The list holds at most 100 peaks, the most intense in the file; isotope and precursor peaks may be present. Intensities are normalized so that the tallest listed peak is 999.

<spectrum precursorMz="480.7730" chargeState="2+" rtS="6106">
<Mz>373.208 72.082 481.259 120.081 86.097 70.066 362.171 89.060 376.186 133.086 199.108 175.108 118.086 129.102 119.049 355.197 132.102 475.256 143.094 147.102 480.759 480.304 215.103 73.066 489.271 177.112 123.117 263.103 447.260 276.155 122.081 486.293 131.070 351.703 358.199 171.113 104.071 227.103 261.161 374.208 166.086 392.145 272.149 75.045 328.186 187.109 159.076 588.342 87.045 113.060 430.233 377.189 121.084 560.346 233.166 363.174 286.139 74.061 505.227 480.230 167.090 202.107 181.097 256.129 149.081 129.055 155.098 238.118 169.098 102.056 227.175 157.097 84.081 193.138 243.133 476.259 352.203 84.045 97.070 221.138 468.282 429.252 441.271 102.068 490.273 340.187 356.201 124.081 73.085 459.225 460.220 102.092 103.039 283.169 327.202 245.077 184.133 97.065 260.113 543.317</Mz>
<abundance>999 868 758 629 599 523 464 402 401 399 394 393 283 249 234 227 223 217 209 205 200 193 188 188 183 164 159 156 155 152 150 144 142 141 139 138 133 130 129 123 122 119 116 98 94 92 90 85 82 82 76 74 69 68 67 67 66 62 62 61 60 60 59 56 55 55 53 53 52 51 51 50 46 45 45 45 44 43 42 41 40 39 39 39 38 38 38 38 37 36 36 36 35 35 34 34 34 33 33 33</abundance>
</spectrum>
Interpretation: VDFLLPTGV
How sure: confident, 99%
Precursor error: -1.4 ppm; Intensity explained: 56%; Bonds covered: 7 of 8; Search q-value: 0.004; Protein match: Phosphatidylinositol 4,5-bisphosphate 3-kinase catalytic subunit delta isoform (PIK3CD, O00329); Observed mass: 959.531 Da; Order not shown by the fragments: V1-D2
Fragment assignments: 70.066 = imm. P | 72.082 = imm. V | 73.085 = imm. V iso1 | 74.061 = imm. T | 86.097 = imm. L/I | 118.086 = y1 | 120.081 = imm. F | 121.084 = imm. F iso1 | 157.097 = y2-H2O | 159.076 = int. TG | 171.113 = int. PT-CO | 175.108 = y2 | 181.097 = int. PT-H2O | 187.109 = a2 | 199.108 = int. PT | 215.103 = b2 | 227.175 = int. LL | 233.166 = int. FL-CO | 238.118 = int. PTG-H2O | 256.129 = int. PTG | 261.161 = int. FL | 263.103 = int. DF | 276.155 = y3 | 355.197 = y4-H2O | 356.201 = y4-H2O iso1 | 362.171 = b3 | 363.174 = b3 iso1 | 373.208 = y4 | 374.208 = y4 iso1 | 376.186 = int. DFL | 377.189 = int. DFL iso1 | 447.260 = a4 | 468.282 = y5-H2O | 475.256 = b4 | 476.259 = b4 iso1 | 486.293 = y5 | 489.271 = int. DFLL | 490.273 = int. DFLL iso1 | 560.346 = a5 | 588.342 = b5

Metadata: Species: Homo sapiens. Experimental condition: strain: HMy2.C1R transfected with HLA-B*40:02; material: B lymphoblastoid cells; extract: HLA class I-bound peptides (W6/32 immunoaffinity, acid elution). These peptides were analyzed without prior protease digestion. Recorded with HCD fragmentation (instrument: Q Exactive).